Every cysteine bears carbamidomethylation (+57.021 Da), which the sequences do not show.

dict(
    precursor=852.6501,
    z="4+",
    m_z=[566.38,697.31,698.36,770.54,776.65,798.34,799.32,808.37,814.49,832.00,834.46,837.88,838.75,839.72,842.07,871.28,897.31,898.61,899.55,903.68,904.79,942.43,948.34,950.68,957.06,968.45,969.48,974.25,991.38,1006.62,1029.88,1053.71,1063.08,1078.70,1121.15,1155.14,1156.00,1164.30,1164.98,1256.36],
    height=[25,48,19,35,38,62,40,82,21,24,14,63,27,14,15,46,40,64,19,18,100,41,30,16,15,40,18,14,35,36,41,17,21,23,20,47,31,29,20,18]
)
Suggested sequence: EKM(ox)DLIDLEDEHIDAEVLDSLAVTMEDFR, 99%
Modified residues: oxidation on M3
Elemental formula: C145H231N35O55S2
Theoretical neutral mass: 3406.5796 Da
Share of listed intensity explained: 54%
Bonds covered: 11 of 28
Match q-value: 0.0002
Neutral mass: 3406.571 Da
Fragment annotation:
| m/z | ion |
|---|---|
| 566.38 | y4 |
| 697.31 | y5 |
| 798.34 | y6 |
| 897.31 | y7 |
| 968.45 | y8 |
| 957.06 | b16++ |
| 1006.62 | b17++ |
| 1063.08 | b18++ |
| 1164.30 | b20++ |
| 776.65 | b20+++ |
| 1256.36 | b22++ |
| 837.88 | b22+++ |
| 904.79 | b24+++ |
| 991.38 | b26+++ |
| 1078.70 | b28+++ |
| 1155.14 | b20-H2O++ |
| 698.36 | y5 isotope |
| 799.32 | y6 isotope |
| 969.48 | y8 isotope |

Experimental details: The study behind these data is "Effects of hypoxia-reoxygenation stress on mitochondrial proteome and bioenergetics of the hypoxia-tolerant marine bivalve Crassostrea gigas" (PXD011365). The analysed material came from Magallana gigas. Sample details: material: gill mitochondria; extract: phosphoprotein-enriched mitochondrial proteins. The peptides result from digestion with trypsin. Fragment m/z values are accurate only to about 0.5.